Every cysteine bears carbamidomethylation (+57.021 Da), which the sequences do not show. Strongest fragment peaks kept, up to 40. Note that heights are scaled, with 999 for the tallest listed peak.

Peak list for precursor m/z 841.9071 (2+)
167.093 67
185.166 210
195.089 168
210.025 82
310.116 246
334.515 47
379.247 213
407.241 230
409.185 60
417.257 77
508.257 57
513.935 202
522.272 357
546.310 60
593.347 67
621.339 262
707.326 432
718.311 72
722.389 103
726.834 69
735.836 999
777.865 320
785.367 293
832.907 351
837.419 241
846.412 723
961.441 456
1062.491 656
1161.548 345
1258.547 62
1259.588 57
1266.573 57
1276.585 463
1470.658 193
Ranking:
  IVGHDVTN[+0.9840]GNEEGGRK - 99%
Error: -1.4 ppm; Share of listed intensity explained: 89%; Backbone bonds with an ion: 10 of 15; Stretches of unproven order: G9-E11, G13-K16
Labelled peaks:
167.093	internal GH-CO
185.166	a2+
195.089	internal GH
310.116	internal GHD
379.247	a4+
407.241	b4+
409.185	internal VGHD
417.257	y4+
522.272	b5+
546.310	y5+
593.347	a6+
621.339	b6+
707.326	y13++
722.389	b7+
726.834	y14-H2O++
735.836	y14++
785.367	y15++
832.907	prec-H2O++
837.419	b8+
846.412	y8+
961.441	y9+
1062.491	y10+
1161.548	y11+
1266.573	b12+
1276.585	y12+
1470.658	y14+

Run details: The protease here was trypsin. Instrument: Q Exactive.